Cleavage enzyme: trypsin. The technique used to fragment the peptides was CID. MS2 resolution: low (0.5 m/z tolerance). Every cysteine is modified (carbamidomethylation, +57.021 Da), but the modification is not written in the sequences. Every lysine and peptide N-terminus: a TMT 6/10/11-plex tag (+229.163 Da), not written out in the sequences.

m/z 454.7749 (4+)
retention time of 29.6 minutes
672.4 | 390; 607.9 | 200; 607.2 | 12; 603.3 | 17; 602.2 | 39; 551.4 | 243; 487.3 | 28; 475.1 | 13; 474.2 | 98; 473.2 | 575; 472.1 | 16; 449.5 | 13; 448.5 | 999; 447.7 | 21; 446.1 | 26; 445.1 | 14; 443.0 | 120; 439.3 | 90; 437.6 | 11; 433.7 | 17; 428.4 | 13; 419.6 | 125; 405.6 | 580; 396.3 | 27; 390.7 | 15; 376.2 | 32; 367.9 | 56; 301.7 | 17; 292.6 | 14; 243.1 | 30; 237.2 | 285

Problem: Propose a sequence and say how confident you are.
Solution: KEEQQLEPK, 99%

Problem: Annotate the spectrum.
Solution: y2 473.2; b7(2+) 672.4; y2(2+) 237.2; b5(2+) 551.4; b6(2+) 607.9; y2+i 474.2; y3 602.2; y1 376.2; b4(2+) 487.3; y3+i 603.3